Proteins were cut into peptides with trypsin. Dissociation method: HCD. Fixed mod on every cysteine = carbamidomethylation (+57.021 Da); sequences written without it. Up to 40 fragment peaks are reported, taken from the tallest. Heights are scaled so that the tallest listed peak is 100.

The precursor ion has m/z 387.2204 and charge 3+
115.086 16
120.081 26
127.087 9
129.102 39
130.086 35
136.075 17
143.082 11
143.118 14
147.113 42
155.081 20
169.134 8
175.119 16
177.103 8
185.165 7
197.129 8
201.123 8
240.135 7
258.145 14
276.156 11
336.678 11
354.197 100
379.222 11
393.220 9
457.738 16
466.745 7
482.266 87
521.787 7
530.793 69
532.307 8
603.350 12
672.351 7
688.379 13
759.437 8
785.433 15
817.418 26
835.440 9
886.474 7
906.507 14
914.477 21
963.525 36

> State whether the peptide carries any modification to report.
No modifications to list.

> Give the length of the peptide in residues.
The peptide is 10 residues long.

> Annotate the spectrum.
imm. F = 120.081, PG-CO internal = 127.087, y1-H2O = 129.102, y1-NH3 = 130.086, y1 = 147.113, PG internal = 155.081, a2 = 169.134, b2 = 197.129, y2-H2O = 258.145, y2 = 276.156, b6++ = 336.678, y9+++ = 354.197, y8++ = 482.266, y9-H2O++ = 521.787, y9++ = 530.793, b6 = 672.351, y6 = 759.437, y7 = 906.507, y8 = 963.525

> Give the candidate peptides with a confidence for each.
VPGFDRVLEK, confident, 99%